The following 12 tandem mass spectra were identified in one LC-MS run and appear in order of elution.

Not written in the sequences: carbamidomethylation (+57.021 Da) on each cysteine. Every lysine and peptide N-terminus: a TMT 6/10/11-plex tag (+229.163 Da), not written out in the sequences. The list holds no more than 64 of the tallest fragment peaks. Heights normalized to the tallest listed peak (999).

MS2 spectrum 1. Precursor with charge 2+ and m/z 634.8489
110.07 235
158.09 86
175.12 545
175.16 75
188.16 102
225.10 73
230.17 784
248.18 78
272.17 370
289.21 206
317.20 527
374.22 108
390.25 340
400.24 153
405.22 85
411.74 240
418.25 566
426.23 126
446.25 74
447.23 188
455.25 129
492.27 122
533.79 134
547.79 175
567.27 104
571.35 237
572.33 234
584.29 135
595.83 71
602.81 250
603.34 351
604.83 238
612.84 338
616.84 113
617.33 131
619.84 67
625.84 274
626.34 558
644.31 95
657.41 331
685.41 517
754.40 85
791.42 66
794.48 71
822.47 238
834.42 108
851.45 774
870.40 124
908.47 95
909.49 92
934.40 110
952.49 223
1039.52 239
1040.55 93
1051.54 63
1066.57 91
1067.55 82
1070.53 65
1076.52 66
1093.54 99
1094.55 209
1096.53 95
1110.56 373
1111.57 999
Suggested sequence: STPGLHSGQR
Confidence: 99%
Interpreted peaks: immonium H (110.07); y1-NH3 (158.09); y1 (175.12); internal HS (225.10); whole tag (230.17); a1 (289.21); b1 (317.20); a2 (390.25); b2-H2O (400.24); internal PGLH (405.22); b6++ (411.74); b2 (418.25); y8++ (426.23); b7-H2O++ (446.25); y4 (447.23); b7++ (455.25); b9++ (547.79); y5-NH3 (567.27); b4 (572.33); y5 (584.29); precursor-H2O++ (625.84); precursor-NH3++ (626.34); a5 (657.41); b5 (685.41); y7 (754.40); a6 (794.48); b6 (822.47); y8-NH3 (834.42); y8 (851.45); b7 (909.49); y9 (952.49)

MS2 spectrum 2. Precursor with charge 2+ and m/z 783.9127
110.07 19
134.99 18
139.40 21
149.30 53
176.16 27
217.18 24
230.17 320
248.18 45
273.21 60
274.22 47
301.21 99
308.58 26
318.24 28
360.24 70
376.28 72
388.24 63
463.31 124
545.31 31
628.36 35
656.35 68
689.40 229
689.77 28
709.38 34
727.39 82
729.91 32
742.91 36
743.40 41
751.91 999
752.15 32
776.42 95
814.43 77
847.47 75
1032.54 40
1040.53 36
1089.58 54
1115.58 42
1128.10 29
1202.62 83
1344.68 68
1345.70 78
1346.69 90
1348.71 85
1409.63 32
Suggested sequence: ASM[Oxidation]GQASPESK
Confidence: 99%
Interpreted peaks: whole tag (230.17); a1 (273.21); b1 (301.21); a2 (360.24); y1 (376.28); b2 (388.24); y2 (463.31); b5-CH4SO (656.35); y4 (689.40); b6-CH4SO (727.39); precursor-CH4SO++ (751.91); y5 (776.42); b7-CH4SO (814.43); y6 (847.47); y8 (1032.54); b9-CH4SO (1040.53); y9-CH4SO (1115.58); y10-CH4SO (1202.62)

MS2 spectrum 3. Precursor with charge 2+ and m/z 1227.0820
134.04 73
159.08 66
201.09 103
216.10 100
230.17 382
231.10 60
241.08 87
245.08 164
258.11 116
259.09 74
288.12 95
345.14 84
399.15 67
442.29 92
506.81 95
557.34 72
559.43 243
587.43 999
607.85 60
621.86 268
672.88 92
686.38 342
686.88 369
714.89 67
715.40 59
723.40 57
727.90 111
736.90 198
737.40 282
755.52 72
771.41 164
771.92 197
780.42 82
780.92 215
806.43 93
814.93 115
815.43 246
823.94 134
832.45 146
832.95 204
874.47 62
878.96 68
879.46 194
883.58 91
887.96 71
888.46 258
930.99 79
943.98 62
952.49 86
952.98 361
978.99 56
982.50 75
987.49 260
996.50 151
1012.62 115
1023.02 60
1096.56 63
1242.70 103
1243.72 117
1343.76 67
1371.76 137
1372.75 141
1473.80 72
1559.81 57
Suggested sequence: KPAQETEETSSQESAEED
Confidence: 99%
Interpreted peaks: y1 (134.04); internal SA (159.08); internal AE (201.09); internal SQ (216.10); whole tag (230.17); internal ET (231.10); internal EE-H2O (241.08); y2-H2O (245.08); internal QE (258.11); internal EE (259.09); internal ESA (288.12); internal SQE (345.14); a1 (559.43); b1 (587.43); b9-H2O++ (727.90); b9++ (736.90); b9++ 13C (737.40); b3 (755.52); b10-H2O++ (771.41); b10-NH3++ (771.92); b10++ (780.42); b11-H2O++ (814.93); b11-NH3++ (815.43); b11++ (823.94); b12-H2O++ (878.96); b12-NH3++ (879.46); b4 (883.58); b12++ (887.96); b13-NH3++ (943.98); b13++ (952.49); b14-NH3++ (987.49); b5 (1012.62); b15-NH3++ (1023.02); b7 (1242.70); b7 13C (1243.72); a8 (1343.76); b8 (1371.76); b8 13C (1372.75); b10 (1559.81)

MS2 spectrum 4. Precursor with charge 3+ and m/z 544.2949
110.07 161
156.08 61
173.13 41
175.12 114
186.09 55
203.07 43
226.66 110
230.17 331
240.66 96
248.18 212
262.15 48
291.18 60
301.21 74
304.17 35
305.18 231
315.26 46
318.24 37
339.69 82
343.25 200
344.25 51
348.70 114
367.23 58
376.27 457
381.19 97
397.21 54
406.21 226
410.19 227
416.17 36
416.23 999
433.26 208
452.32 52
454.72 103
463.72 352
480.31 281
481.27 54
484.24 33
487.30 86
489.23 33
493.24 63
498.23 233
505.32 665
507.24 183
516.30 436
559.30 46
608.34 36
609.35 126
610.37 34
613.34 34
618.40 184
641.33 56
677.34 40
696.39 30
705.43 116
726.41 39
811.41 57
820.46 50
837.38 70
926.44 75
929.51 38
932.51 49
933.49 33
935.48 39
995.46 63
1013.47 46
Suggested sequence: LHESDDSLEK
Confidence: 99%
Interpreted peaks: immonium H (110.07); internal SD (203.07); whole tag (230.17); b2++ (240.66); b3++ (305.18); a1 (315.26); b4-H2O++ (339.69); b1 (343.25); b4++ (348.70); y1 (376.27); b5-H2O++ (397.21); b5++ (406.21); a2 (452.32); b6-H2O++ (454.72); b6++ (463.72); b2 (480.31); y2-H2O (487.30); b7-H2O++ (498.23); y2 (505.32); b7++ (507.24); b3 (609.35); y3 (618.40); y4 (705.43); b5 (811.41); y5 (820.46); b6 (926.44); y6 (935.48); b7-H2O (995.46); b7 (1013.47)

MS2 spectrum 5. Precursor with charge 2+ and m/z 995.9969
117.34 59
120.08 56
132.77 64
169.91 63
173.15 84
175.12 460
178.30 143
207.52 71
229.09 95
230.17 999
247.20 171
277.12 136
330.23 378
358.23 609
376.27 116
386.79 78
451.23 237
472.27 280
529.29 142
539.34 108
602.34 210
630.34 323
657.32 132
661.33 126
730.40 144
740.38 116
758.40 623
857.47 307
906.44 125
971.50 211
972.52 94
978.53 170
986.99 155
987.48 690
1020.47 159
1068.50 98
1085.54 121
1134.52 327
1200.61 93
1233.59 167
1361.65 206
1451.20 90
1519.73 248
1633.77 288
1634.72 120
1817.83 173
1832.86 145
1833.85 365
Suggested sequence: QNGTQVNNNNNIFER
Confidence: 99%
Interpreted peaks: immonium F (120.08); y1 (175.12); internal NN (229.09); whole tag (230.17); a1 (330.23); b1 (358.23); y3 (451.23); b2 (472.27); b3 (529.29); a4 (602.34); b4 (630.34); y5-NH3 (661.33); a5 (730.40); b5-H2O (740.38); b5 (758.40); b6 (857.47); y7 (906.44); b7 (971.50); precursor-H2O++ (986.99); precursor-NH3++ (987.48); y8 (1020.47); b8 (1085.54); y9 (1134.52); y10 (1233.59); y11 (1361.65); y13 (1519.73); y14 (1633.77)

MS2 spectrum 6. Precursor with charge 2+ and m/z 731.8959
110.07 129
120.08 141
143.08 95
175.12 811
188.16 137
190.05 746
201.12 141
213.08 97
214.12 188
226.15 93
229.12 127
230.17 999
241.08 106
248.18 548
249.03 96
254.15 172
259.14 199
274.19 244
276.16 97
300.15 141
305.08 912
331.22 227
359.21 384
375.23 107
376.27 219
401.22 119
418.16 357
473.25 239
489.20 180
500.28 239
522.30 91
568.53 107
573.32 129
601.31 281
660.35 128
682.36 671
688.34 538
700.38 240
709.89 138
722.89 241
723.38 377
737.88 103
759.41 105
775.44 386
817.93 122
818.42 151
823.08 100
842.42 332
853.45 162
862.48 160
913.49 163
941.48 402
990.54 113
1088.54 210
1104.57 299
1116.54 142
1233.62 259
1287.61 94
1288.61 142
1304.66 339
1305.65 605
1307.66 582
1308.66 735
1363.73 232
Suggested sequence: ENQSPGVFVTR
Confidence: 99%
Interpreted peaks: immonium F (120.08); y1 (175.12); whole tag (230.17); internal PGV (254.15); y2-NH3 (259.14); y2 (276.16); a1 (331.22); b1 (359.21); y3 (375.23); internal PGVF (401.22); b2 (473.25); internal PGVFV (500.28); y4 (522.30); a3 (573.32); b3 (601.31); b4 (688.34); precursor-H2O++ (722.89); precursor-NH3++ (723.38); y7 (775.44); b6 (842.42); y8 (862.48); a7 (913.49); b7 (941.48); y9 (990.54); b8 (1088.54); y10 (1104.57)

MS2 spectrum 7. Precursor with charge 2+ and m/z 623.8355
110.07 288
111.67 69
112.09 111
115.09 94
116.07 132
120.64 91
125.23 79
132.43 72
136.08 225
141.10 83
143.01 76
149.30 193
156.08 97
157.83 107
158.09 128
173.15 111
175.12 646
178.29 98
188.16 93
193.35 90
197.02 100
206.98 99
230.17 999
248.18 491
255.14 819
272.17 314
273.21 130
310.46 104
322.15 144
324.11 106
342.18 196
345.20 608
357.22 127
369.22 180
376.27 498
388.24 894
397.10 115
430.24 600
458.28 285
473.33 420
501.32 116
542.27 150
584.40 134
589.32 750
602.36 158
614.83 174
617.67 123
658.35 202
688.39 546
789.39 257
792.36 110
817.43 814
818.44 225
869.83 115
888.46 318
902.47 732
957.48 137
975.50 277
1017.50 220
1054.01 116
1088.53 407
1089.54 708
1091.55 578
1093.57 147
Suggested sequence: DLMVEASPR
Confidence: 99%
Interpreted peaks: immonium R-NH3 (112.09); y1-NH3 (158.09); y1 (175.12); whole tag (230.17); y2-NH3 (255.14); y2 (272.17); y3-NH3 (342.18); b1 (345.20); y4 (430.24); b2 (458.28); b3 (589.32); precursor-H2O++ (614.83); y6 (658.35); b4 (688.39); y7 (789.39); b5 (817.43); b6 (888.46); y8 (902.47); b7-H2O (957.48); b7 (975.50)

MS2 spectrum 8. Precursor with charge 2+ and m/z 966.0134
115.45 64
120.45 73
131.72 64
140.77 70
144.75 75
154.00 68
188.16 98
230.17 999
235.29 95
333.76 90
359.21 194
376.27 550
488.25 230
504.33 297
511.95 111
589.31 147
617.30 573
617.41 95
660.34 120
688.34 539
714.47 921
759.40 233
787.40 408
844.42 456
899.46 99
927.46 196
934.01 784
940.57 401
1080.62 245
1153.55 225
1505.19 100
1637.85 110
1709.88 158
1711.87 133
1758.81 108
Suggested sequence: EEEAVGM[Oxidation]PEPLQK
Confidence: 99%
Interpreted peaks: whole tag (230.17); b1 (359.21); y1 (376.27); b2 (488.25); y2 (504.33); b3 (617.30); a4 (660.34); b4 (688.34); y4 (714.47); a5 (759.40); b5 (787.40); b6 (844.42); b7-CH4SO (927.46); precursor-CH4SO++ (934.01); y6 (940.57); y8-CH4SO (1080.62); b9-CH4SO (1153.55)

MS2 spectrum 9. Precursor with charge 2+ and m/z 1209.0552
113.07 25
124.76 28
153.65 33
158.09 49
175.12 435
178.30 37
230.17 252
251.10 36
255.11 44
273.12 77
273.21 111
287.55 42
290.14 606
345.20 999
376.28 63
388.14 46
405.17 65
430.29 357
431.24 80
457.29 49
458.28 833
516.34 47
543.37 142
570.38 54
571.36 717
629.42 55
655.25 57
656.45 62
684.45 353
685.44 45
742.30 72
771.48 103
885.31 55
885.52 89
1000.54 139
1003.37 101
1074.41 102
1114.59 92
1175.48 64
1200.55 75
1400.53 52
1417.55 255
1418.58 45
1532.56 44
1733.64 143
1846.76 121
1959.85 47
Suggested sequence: DIILSNDNQTATCSSYDDR
Confidence: 99%
Interpreted peaks: y1-NH3 (158.09); y1 (175.12); whole tag (230.17); internal SY (251.10); y2-NH3 (273.12); y2 (290.14); b1 (345.20); y3-NH3 (388.14); y3 (405.17); a2 (430.29); b2 (458.28); a3 (543.37); b3 (571.36); a4 (656.45); b4 (684.45); y6 (742.30); b5 (771.48); y7-NH3 (885.31); b6 (885.52); b7 (1000.54); y8 (1003.37); y9 (1074.41); b8 (1114.59); precursor-NH3++ (1200.55); y12-NH3 (1400.53); y12 (1417.55); y15 (1733.64); y16 (1846.76); y17 (1959.85)

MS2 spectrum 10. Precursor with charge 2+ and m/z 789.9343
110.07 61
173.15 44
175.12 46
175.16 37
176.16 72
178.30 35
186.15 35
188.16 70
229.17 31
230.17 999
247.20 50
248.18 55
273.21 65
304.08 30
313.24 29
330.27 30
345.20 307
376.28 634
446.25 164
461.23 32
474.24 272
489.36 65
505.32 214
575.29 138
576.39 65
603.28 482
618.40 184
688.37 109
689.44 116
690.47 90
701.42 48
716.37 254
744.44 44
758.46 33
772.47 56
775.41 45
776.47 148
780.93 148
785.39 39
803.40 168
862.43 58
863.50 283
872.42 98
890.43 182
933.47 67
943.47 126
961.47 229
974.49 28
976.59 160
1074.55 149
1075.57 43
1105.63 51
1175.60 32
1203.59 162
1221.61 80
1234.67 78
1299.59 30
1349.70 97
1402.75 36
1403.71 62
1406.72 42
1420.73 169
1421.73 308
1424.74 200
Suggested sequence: DEELSSALEK
Confidence: 99%
Interpreted peaks: whole tag (230.17); b1 (345.20); y1 (376.28); a2 (446.25); b2 (474.24); y2 (505.32); a3 (575.29); b3 (603.28); y3 (618.40); a4 (688.37); y4 (689.44); b4 (716.37); y5-H2O (758.46); a5 (775.41); y5 (776.47); precursor-H2O++ (780.93); b5-H2O (785.39); b5 (803.40); a6 (862.43); y6 (863.50); b6-H2O (872.42); b6 (890.43); a7 (933.47); b7-H2O (943.47); b7 (961.47); y7 (976.59); b8 (1074.55); y8 (1105.63); a9 (1175.60); b9 (1203.59); y9 (1234.67)

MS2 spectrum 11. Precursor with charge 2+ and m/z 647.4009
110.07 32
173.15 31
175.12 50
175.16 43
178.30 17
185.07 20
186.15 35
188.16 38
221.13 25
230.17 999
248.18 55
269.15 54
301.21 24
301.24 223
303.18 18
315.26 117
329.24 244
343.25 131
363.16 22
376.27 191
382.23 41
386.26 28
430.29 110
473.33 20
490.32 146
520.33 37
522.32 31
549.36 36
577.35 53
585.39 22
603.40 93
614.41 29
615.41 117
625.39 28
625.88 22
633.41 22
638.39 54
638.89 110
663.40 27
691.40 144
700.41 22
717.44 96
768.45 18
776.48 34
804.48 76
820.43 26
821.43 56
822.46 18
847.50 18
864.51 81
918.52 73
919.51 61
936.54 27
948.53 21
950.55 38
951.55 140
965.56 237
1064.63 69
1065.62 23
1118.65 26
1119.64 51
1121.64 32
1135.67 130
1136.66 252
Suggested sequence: VTFNLNK
Confidence: 99%
Interpreted peaks: whole tag (230.17); a1 (301.24); b1 (329.24); internal TFN (363.16); y1 (376.27); b2 (430.29); y2 (490.32); a3 (549.36); b3 (577.35); y3-H2O (585.39); y3 (603.40); precursor-H2O++ (638.39); precursor-NH3++ (638.89); a4 (663.40); b4 (691.40); y4-NH3 (700.41); y4 (717.44); a5 (776.48); b5 (804.48); y5 (864.51); b6 (918.52); y6-NH3 (948.53); y6 (965.56)

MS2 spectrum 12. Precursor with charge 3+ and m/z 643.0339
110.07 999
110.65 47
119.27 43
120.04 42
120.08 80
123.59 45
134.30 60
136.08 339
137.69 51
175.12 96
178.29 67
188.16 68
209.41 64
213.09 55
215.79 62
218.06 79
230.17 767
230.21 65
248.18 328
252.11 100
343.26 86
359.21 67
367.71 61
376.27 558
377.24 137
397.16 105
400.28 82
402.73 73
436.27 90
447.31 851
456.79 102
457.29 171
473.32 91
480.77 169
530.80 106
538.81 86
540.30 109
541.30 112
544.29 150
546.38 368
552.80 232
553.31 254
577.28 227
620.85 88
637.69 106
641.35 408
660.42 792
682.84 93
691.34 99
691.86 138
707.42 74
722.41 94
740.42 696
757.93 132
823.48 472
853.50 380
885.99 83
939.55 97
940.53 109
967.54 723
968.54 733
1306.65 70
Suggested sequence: FYTVINHYNVAK
Confidence: 99%
Interpreted peaks: immonium H (110.07); immonium F (120.08); immonium Y (136.08); whole tag (230.17); internal NH (252.11); y1 (376.27); b1 (377.24); y2 (447.31); y6++ (480.77); b2 (540.30); b7-NH3++ (544.29); y3 (546.38); b7++ (552.80); b7++ 13C (553.31); b3 (641.35); y4 (660.42); b9-NH3++ (682.84); b4-H2O (722.41); b4 (740.42); y5 (823.48); b5 (853.50); a6 (939.55); b6 (967.54); b6 13C (968.54)

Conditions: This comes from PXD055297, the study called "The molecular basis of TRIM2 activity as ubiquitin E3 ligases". Organisms in this study: Homo sapiens and Mus musculus. The sample: method: TMT isobaric labelling, high pH reversed-phase fractionation, nanoLC-MS/MS DDA; fraction: fraction 7. The digesting enzyme was trypsin. Peptides were fragmented with HCD.